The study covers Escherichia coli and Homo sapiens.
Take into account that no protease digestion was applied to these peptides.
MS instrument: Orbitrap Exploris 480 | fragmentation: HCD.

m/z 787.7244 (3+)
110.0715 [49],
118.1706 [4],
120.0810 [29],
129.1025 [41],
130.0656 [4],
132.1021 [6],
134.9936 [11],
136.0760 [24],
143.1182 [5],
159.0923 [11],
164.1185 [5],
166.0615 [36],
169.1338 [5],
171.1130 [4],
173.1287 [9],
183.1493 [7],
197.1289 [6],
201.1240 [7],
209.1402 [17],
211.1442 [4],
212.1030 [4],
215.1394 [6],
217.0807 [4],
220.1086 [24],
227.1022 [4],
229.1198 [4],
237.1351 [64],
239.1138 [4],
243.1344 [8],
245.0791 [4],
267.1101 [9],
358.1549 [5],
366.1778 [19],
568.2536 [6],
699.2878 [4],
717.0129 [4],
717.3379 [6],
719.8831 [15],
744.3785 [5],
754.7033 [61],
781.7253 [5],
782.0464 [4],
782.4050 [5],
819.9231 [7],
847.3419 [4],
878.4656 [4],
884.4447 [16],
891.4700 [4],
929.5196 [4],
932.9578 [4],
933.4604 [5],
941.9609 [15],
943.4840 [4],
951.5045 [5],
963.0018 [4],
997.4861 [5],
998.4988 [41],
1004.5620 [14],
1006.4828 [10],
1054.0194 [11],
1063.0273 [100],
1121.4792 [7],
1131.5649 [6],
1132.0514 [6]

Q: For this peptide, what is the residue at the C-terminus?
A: Residue: leucine or isoleucine (L/I).

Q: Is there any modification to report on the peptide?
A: The answer is no.

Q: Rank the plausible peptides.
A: VHELDEAEYRDIRLMVMEI
Estimated confidence: 0.99

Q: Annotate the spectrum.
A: 110.07 [imm H], 132.10 [y1], 136.08 [imm Y], 201.12 [int(LD-CO)], 209.14 [a2], 217.08 [int(DE-CO)], 229.12 [int(LD)], 237.14 [b2], 239.11 [int(HE-CO)], 243.13 [y2-H2O], 245.08 [int(DE)], 267.11 [int(HE)], 366.18 [b3], 719.88 [y11++], 754.70 [y18+++], 781.73 [prec-H2O+++], 782.05 [prec-NH3+++], 819.92 [y13++], 884.44 [y14++], 932.96 [y15-H2O++], 933.46 [y15-H2O++ isotope], 941.96 [y15++], 998.50 [y16++], 1004.56 [y8], 1054.02 [y17-H2O++], 1063.03 [y17++]